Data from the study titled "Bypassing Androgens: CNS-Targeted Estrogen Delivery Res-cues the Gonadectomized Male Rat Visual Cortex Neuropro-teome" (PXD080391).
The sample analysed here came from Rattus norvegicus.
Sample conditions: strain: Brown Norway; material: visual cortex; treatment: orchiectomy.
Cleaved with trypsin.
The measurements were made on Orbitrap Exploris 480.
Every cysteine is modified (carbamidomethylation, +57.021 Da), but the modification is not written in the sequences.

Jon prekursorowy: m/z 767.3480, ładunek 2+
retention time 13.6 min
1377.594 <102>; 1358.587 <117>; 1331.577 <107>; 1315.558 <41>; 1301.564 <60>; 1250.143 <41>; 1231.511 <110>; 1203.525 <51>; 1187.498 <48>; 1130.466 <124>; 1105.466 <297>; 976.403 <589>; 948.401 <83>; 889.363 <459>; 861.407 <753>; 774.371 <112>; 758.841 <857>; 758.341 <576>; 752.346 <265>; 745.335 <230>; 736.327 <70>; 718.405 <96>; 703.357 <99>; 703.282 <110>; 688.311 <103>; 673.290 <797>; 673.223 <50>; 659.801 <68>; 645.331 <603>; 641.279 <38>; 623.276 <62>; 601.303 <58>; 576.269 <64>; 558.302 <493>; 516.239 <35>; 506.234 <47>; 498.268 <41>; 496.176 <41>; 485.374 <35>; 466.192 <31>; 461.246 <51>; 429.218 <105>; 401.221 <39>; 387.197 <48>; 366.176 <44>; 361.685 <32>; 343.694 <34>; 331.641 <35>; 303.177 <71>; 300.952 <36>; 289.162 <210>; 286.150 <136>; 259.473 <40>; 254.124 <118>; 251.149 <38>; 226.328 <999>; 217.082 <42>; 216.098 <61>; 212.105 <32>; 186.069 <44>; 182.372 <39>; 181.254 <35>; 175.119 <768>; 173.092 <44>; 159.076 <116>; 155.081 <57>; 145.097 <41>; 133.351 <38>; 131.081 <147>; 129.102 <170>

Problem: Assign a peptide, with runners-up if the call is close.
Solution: {"SAGGREDSESPGTQR": "99%"}

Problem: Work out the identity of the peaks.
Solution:
- 131.081: a2
- 155.081: internal-PG
- 159.076: b2
- 175.119: y1
- 216.098: b3
- 217.082: internal-SE
- 286.150: y2-17
- 303.177: y2
- 387.197: y3-17
- 429.218: b5
- 461.246: y4
- 558.302: y5
- 645.331: y6
- 659.801: y12^2+
- 673.290: b7
- 688.311: y13^2+
- 758.341: p-18^2+
- 758.841: p-17^2+
- 774.371: y7
- 861.407: y8
- 889.363: b9
- 948.401: a10
- 976.403: b10
- 1105.466: y10
- 1130.466: b12
- 1203.525: a13
- 1231.511: b13
- 1301.564: y12-17
- 1358.587: y13-17

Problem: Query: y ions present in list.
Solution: y1, y2, y4, y5, y6, y7, y8, y10, y12 and y13.

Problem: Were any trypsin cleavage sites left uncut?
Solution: 1 missed, following R5.